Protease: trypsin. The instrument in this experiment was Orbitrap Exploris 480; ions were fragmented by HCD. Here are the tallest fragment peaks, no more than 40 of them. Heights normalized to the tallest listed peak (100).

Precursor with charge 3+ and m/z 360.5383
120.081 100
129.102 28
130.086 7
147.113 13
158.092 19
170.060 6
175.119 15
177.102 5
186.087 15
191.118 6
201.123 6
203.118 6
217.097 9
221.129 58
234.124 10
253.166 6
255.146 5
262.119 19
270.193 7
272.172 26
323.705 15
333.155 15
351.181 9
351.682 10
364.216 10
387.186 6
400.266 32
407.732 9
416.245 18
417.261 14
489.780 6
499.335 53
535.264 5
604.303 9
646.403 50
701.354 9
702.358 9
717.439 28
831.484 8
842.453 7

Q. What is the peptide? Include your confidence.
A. TFNAFVKPR (confidence 0.99)

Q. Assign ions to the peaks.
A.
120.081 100 Imm-F
129.102 28 n/a
130.086 7 n/a
147.113 13 n/a
158.092 19 y1-17
170.060 6 n/a
175.119 15 y1
177.102 5 n/a
186.087 15 internal NA
191.118 6 n/a
201.123 6 n/a
203.118 6 n/a
217.097 9 n/a
221.129 58 a2
234.124 10 internal FN-28
253.166 6 n/a
255.146 5 y2-17
262.119 19 internal FN
270.193 7 n/a
272.172 26 y2
323.705 15 y5^2
333.155 15 internal FNA
351.181 9 n/a
351.682 10 n/a
364.216 10 n/a
387.186 6 n/a
400.266 32 y3
407.732 9 y7-17^2
416.245 18 y7^2
417.261 14 n/a
489.780 6 y8^2
499.335 53 y4
535.264 5 n/a
604.303 9 n/a
646.403 50 y5
701.354 9 n/a
702.358 9 n/a
717.439 28 y6
831.484 8 y7
842.453 7 n/a